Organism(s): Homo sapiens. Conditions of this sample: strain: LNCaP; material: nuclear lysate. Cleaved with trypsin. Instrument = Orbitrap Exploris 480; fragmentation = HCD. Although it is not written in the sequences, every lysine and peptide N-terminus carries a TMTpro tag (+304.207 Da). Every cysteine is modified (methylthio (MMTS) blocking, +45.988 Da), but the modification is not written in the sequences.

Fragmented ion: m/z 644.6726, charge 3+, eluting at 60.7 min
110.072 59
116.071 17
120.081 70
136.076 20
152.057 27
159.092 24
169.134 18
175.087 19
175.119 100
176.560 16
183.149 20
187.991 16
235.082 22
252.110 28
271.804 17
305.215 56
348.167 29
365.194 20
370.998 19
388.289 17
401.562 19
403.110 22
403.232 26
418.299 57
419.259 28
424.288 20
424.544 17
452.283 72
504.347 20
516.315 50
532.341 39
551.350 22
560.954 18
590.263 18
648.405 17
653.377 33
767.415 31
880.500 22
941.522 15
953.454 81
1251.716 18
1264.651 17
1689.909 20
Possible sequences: {"FVGDDDVLNHILDR": "99%"}
PTMs: only the fixed ones
Theoretical neutral mass: 1931.0073 Da
Error: -5.9 ppm
Share of listed intensity explained: 55%
Bond coverage: 9 of 13
Protein: Origin recognition complex subunit 2 (ORC2, Q13416)
Residues: 16-29
Organism: Homo sapiens
Measured neutral mass: 1930.996 Da
Residues the ladder does not order: G3-D6, L12-D13
Annotation: 175.119: y1; 403.232: y3; 516.315: y4; 653.377: y5; 767.415: y6; 880.500: y7; 452.283: b1; 551.350: b2; 953.454: b6; 424.288: a1; 252.110: int(NH); 365.194: int(LNH); 403.110: int(GDDD); 110.072: immonium H; 120.081: immonium F; 305.215: intact tag